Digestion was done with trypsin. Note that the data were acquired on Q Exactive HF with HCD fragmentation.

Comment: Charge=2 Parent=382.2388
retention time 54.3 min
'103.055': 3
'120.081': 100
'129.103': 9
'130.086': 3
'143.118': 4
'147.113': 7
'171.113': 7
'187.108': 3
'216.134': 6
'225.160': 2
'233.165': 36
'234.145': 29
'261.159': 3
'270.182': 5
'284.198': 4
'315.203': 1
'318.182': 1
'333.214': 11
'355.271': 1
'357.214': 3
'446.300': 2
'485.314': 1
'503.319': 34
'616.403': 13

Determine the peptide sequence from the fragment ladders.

At charge 2+, a precursor m/z of 382.2388 gives a neutral mass of 762.463 Da.

Starting from water plus a proton (19.018), the y series reads from the C-terminus:
y1 147.113: +128.095 = K
y2 234.145: +87.032 = S
y3 333.214: +99.069 = V
y4 446.300: +113.086 = L/I
y5 503.319: +57.019 = G
y6 616.403: +113.084 = L/I
The gap from the last y ion to the whole peptide (MH+) is 147.07, which corresponds to F

Reading from the N-terminal end, the b series starts at a proton (1.007):
b2 261.159: +260.152 = tentatively F + L/I, order unknown
b3 318.182: +57.023 = G

For the matched peptide, FLGLVSK, the calculated mass is 762.464 Da. These steps cannot tell L from I.

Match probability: 99%
Identified fragments: y1 +K (147.11) | y2 +S (234.15) | y3 +V (333.21) | y4 +L (446.30) | y5 +G (503.32) | y6 +L (616.40) | b2 +FL (261.16) | b3 +G (318.18) | y1-H2O (129.10) | y1-NH3 (130.09) | y2-H2O (216.13) | y3-H2O (315.20) | a2 (233.17) | internal LG-CO (143.12) | internal LG (171.11) | internal VS (187.11) | internal GLV (270.18) | internal LGL (284.20) | internal GLVS (357.21) | Imm-F (120.08)